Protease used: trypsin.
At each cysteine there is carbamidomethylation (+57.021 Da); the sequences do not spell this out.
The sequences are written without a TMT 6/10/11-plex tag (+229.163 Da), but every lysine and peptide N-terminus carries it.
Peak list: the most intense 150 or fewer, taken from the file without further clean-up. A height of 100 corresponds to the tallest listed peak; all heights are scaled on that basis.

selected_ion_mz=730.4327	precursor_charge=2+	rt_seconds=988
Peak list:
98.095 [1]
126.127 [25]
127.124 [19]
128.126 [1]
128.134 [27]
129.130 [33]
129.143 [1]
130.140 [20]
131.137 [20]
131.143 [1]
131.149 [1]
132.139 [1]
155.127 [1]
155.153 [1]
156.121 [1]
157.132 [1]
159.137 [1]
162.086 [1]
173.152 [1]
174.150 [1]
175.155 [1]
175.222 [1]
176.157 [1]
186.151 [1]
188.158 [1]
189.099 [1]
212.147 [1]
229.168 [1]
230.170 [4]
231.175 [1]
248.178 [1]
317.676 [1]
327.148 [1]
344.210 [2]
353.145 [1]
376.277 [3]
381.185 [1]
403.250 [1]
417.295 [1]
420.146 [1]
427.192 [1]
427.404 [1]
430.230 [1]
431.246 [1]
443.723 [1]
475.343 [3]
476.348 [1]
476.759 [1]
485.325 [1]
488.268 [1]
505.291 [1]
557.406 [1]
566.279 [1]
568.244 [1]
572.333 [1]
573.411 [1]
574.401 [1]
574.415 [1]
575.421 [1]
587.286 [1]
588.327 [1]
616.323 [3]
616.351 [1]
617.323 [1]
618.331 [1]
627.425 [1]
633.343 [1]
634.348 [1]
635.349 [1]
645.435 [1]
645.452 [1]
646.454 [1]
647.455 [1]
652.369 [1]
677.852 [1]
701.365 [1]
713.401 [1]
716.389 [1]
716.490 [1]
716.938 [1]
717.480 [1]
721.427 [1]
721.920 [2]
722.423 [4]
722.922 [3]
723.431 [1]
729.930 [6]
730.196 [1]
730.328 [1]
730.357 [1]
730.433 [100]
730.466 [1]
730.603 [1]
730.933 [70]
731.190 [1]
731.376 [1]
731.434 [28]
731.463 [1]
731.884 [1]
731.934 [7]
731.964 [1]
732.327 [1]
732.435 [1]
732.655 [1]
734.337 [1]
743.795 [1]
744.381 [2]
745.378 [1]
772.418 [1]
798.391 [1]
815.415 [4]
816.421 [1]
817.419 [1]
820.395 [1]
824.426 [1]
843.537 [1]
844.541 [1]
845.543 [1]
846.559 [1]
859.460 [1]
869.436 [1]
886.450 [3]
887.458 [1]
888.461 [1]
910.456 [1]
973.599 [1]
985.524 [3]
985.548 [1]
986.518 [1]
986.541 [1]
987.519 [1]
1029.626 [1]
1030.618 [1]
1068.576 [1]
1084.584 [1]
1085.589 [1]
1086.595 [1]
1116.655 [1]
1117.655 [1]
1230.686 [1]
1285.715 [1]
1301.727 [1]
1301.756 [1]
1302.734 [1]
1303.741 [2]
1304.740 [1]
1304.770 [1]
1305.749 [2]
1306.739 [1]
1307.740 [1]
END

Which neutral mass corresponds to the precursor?
Applying (m/z − 1.00728) × 2 yields 1458.851 Da.

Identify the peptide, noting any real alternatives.
- NSGQQAAVVK	confident, 99%

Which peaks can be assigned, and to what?
126.13: reporter; 127.12: reporter; 128.13: reporter; 128.13: reporter; 129.13: reporter; 129.14: reporter; 130.14: reporter; 131.14: reporter; 131.14: reporter; 131.15: reporter; 132.14: reporter isotope; 230.17: cleaved tag; 231.18: cleaved tag isotope; 344.21: b1; 376.28: y1; 403.25: a2; 431.25: b2; 475.34: y2; 476.35: y2 isotope; 488.27: b3; 574.42: y3; 575.42: y3 isotope; 588.33: a4; 616.32: b4; 617.32: b4 isotope; 618.33: b4 2nd isotope; 645.45: y4; 716.39: a5; 716.49: y5; 721.43: p-H2O(2+); 721.92: p-NH3(2+); 722.42: p-NH3(2+) isotope; 722.92: p-NH3(2+) 2nd isotope; 730.43: p(2+); 730.93: p(2+) isotope; 731.43: p(2+) 2nd isotope; 731.93: p(2+) 3rd isotope; 744.38: b5; 745.38: b5 isotope; 798.39: b6-NH3; 815.42: b6; 816.42: b6 isotope; 817.42: b6 2nd isotope; 844.54: y6; 845.54: y6 isotope; 869.44: b7-NH3; 886.45: b7; 887.46: b7 isotope; 888.46: b7 2nd isotope; 985.52: b8; 1029.63: y8; 1084.58: b9; 1085.59: b9 isotope; 1086.60: b9 2nd isotope; 1116.66: y9; 1117.66: y9 isotope

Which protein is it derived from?
ARID domain-containing protein (HaLaN_10016, A0A699ZER4, Haematococcus lacustris), residues 629 to 638; the same sequence is also encoded elsewhere (other genes: 1).

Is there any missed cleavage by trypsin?
No site was missed.

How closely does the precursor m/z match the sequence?
The error is -3.5 ppm relative to the theoretical m/z of 730.4353.